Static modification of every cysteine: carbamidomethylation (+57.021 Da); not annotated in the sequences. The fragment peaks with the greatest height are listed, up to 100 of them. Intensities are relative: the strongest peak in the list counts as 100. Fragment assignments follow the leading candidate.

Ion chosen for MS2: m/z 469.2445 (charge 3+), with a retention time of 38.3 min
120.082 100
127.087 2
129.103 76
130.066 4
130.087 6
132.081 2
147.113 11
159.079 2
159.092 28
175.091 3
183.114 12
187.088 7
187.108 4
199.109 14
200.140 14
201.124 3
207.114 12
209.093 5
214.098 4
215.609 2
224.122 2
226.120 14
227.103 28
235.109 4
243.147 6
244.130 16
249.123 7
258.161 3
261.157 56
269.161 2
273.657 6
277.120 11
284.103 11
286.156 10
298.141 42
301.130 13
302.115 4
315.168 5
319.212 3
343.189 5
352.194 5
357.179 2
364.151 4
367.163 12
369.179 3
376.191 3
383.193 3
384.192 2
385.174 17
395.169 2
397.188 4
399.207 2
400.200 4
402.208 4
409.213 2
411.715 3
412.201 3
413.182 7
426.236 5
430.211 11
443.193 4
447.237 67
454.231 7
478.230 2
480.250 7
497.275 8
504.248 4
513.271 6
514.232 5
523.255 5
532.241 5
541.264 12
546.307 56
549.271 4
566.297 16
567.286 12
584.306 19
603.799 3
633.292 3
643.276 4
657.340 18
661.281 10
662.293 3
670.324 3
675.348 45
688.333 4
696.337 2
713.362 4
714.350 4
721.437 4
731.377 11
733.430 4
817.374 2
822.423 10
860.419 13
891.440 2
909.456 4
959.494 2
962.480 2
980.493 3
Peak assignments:
120.082  imm. F
129.103  y1-H2O
130.087  y1-NH3
147.113  y1
159.079  internal-AS
159.092  imm. W
183.114  b2-NH3
199.109  internal-PE-CO
200.140  b2
207.114  internal-SF-CO
209.093  internal-PE-H2O
215.609  y3-NH3^2
224.122  y3^2
227.103  internal-PE
235.109  internal-SF
243.147  y2-H2O
244.130  y2-NH3
249.123  internal-FQ(+0.98)-CO
258.161  internal-VW-CO
261.157  y2
273.657  y4^2
277.120  internal-FQ(+0.98)
286.156  internal-VW
298.141  internal-PEA
301.130  internal-WN
364.151  internal-SFQ(+0.98)
376.191  internal-FQ(+0.98)V
385.174  internal-PEAS
400.200  internal-VWN
409.213  b4-NH3
411.715  y6^2
426.236  b4
430.211  y3-NH3
447.237  y3
480.250  b9^2
497.275  b5
532.241  internal-PEASF
546.307  y4
566.297  b6-H2O
567.286  b6-NH3
584.306  b6
603.799  y10^2
675.348  y5
713.362  b7-H2O
714.350  b7-NH3
731.377  b7
822.423  y6
860.419  b8
891.440  y7-H2O
909.456  y7
959.494  b9
962.480  y8-H2O
980.493  y8
Best match: AKPEASFQ(+0.98)VWNK (99%)
Calculated mass: 1404.7038 Da
Share of listed intensity explained: 79%
Protein's organism: Homo sapiens
Neutral mass: 1404.712 Da
Order not fixed by the main ion series: A1-K2, P3-E4

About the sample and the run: Species of origin: Homo sapiens. Enzymatic digestion was performed using trypsin. Method used for fragmentation: HCD.